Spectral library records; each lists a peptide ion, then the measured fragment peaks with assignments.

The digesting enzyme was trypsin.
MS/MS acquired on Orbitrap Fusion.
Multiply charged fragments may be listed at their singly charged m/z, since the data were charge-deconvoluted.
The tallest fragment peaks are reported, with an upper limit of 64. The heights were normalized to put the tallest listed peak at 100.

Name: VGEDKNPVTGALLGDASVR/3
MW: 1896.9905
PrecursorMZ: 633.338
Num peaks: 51
110.071 4
111.778 4
120.081 10
123.989 8
129.103 18 a2
133.061 21
134.993 6
136.075 19
157.097 5 b2
159.076 10
159.091 5
159.112 14
160.043 11
169.133 13
171.150 7
174.193 4
175.119 20 y1
178.053 53
185.165 7
192.014 9
193.560 4
197.128 9
199.180 9
201.123 7
202.300 4
203.086 4
210.025 87
212.021 31
220.065 4
220.492 22
230.202 4
235.109 11
240.132 9
241.997 17
243.993 18
244.130 6
263.100 6
298.174 4 internal-PVT
362.167 5 b7-NH3++
432.255 40 y4
529.065 5
547.284 6 y5
604.303 100 y6
643.305 15 b6
717.393 38 y7
732.399 11
805.409 5
830.462 8 y8
831.477 7
1059.570 22 y11
1068.525 11 b11
Estimated confidence: 0.99